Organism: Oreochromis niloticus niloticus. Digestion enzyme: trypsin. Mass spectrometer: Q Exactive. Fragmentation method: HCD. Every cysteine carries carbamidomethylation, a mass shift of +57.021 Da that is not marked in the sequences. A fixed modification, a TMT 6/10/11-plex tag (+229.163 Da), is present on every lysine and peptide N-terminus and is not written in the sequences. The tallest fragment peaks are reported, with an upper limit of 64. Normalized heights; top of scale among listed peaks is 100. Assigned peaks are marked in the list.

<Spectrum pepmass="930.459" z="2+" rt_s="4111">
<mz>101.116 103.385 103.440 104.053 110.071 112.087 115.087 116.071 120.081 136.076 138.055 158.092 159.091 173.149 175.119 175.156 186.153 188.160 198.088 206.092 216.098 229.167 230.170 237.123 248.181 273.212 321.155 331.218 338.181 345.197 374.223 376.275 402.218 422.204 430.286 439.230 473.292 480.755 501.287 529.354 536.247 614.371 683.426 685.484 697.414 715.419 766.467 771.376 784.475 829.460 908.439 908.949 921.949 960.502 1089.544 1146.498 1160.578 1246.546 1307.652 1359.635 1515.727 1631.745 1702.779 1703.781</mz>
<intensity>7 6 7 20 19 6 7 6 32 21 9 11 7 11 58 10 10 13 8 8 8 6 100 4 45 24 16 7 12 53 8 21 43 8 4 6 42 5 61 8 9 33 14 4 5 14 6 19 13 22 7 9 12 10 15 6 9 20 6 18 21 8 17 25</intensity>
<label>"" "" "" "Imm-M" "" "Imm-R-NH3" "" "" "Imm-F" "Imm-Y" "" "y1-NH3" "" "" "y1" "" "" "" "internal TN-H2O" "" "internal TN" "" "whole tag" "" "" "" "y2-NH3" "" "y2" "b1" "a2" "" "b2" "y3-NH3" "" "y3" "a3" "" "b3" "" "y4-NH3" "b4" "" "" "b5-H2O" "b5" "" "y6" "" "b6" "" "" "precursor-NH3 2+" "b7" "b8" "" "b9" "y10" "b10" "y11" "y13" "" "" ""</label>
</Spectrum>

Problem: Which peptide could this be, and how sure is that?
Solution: DGVITNMEAFNTYR [99%]